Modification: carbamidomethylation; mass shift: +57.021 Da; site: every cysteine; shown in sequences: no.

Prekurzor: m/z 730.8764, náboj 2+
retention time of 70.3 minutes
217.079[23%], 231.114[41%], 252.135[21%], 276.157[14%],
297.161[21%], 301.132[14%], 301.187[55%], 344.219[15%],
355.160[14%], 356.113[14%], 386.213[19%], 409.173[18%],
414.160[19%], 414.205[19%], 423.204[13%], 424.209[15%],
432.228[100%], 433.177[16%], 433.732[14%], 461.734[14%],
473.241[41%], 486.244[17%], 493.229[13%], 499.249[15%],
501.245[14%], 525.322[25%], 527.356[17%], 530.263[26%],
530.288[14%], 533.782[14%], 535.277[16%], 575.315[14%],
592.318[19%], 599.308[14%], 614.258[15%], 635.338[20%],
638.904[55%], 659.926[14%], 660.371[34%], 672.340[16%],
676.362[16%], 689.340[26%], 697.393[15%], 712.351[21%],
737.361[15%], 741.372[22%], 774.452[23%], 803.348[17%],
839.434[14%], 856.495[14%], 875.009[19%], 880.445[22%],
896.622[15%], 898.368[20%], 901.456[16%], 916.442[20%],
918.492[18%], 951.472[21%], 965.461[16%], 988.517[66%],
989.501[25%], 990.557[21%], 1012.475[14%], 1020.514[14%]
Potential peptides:
1. [Delta:H(2)C(2)]-FGLEGGESLIPGMK | low
Measured neutral mass: 1459.738 Da
Peak identities: b2 = 231.11 | y4 = 432.23 | b4 = 473.24 | y10-NH3²⁺ = 486.24 | b5 = 530.26 | y13-H2O²⁺ = 635.34 | b8 = 803.35 | b9 = 916.44 | y10 = 988.52

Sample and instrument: The sample analysed here came from Arabidopsis thaliana. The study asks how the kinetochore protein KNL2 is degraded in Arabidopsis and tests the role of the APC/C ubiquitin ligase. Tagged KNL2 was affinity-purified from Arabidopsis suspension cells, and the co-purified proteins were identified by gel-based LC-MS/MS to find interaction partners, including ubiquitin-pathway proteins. The sample: extract: IgG bead affinity purification, in-gel tryptic digest. Proteins were proteolysed with trypsin. What were the spectra measured on? maXis.